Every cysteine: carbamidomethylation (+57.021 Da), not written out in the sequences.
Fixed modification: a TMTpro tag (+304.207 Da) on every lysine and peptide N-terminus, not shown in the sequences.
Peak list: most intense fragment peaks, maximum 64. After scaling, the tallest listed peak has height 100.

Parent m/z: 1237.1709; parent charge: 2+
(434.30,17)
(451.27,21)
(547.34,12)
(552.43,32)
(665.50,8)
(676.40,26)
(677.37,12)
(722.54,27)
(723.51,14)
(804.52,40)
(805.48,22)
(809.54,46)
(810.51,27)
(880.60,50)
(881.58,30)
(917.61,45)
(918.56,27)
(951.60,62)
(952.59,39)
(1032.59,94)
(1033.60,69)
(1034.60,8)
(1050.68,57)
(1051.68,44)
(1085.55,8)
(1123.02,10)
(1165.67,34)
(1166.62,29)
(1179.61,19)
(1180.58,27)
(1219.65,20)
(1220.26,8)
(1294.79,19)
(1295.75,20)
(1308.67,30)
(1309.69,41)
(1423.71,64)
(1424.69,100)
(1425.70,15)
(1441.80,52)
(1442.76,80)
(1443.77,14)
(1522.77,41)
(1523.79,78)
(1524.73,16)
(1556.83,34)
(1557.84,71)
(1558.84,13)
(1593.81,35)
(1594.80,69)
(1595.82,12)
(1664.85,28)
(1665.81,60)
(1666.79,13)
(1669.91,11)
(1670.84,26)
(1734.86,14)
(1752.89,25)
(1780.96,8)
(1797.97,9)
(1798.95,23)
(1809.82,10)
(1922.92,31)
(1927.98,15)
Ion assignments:
  451.27 y1 +K
  552.43 y2 +T
  665.50 y3 +L
  722.54 y4 +G
  809.54 y5 +S
  880.60 y6 +A
  951.60 y7 +A
  1050.68 y8 +V
  1165.67 y9 +D
  1294.79 y10 +E
  1441.80 y11 +F
  1556.83 y12 +D
  1669.91 y13 +I
  1797.97 y14 +Q
  434.30 b1 +E
  547.34 b2 +L
  676.40 b3 +E
  804.52 b4 +Q
  917.61 b5 +I
  1032.59 b6 +D
  1179.61 b7 +F
  1308.67 b8 +E
  1423.71 b9 +D
  1522.77 b10 +V
  1593.81 b11 +A
  1664.85 b12 +A
  1734.86 b13-NH3
  1780.96 y14-NH3 or a14
  677.37 b3 M+1
  723.51 y4 M+1
  805.48 b4 M+1
  810.51 y5 M+1
  881.58 y6 M+1
  918.56 b5 M+1
  952.59 y7 M+1
  1033.60 b6 M+1
  1051.68 y8 M+1
  1166.62 y9 M+1
What it could be: {"ELEQIDFEDVAASGLTK": "99%"}
Calculated mass: 2472.3245 Da
Error: +1.1 ppm
Bond coverage: 16 of 16
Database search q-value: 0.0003
Species: Streptomyces formicae
Precursor neutral mass: 2472.327 Da
Order not shown by the fragments: none

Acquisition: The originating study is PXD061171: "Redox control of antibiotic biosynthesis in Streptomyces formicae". Organism: Streptomyces formicae. Recorded for this sample: material: whole-cell biomass; medium: SFM agar; time: 5 days growth. For digestion, trypsin was used. Recorded with CID fragmentation (instrument: Orbitrap Eclipse). Fragment masses are of low resolution, good to about 0.5 m/z.